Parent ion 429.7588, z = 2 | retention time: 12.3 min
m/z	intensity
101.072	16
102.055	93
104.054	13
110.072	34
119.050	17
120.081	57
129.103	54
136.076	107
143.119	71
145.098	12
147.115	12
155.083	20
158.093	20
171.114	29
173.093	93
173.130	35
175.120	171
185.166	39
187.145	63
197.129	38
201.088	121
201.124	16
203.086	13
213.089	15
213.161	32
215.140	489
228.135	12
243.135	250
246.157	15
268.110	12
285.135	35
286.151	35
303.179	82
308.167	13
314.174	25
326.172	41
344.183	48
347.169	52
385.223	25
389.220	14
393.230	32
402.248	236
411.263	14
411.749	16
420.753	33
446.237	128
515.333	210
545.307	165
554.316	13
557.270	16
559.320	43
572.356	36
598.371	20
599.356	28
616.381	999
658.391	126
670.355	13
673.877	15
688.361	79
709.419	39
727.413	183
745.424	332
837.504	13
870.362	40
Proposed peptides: {"LETLVQR": "secure"}
Modified residues: none | Chemical formula: C37H67N11O12 | Monoisotopic mass: 857.4971 Da | Backbone bonds with an ion: 6 of 6 | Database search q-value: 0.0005 | Protein match: FAD-dependent pyridine nucleotide-disulfide oxidoreductase (DEACI_1029, A0A8S0XAV8) | Position in protein: 133-139 | Taxon: Acididesulfobacillus acetoxydans | Neutral mass: 857.503 Da
Annotated peaks:
175.120  y1
303.179  y2
402.248  y3
515.333  y4
616.381  y5
745.424  y6
243.135  b2
344.183  b3
158.093  y1-NH3
286.151  y2-NH3
385.223  y3-NH3
598.371  y5-H2O
599.356  y5-NH3
727.413  y6-H2O
326.172  b3-H2O
215.140  a2
420.753  p-H2O++
185.166  internal LV-CO
213.161  internal LV
228.135  internal VQ
101.072  immonium Q
102.055  immonium E

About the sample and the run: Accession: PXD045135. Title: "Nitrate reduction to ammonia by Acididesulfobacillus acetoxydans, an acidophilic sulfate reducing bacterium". The sample derives from Acididesulfobacillus acetoxydans. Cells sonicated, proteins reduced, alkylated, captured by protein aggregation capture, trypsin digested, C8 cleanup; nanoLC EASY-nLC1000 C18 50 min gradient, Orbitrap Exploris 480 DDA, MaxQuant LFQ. The sample: strain: DSM 29876; material: cells; medium: anoxic basal medium with glycerol and yeast extract; time: mid-exponential phase; treatment: nitrate as electron acceptor (20 mM nitrate). The digestion used trypsin. MS2 spectra: HCD, acquired on Orbitrap Exploris 480.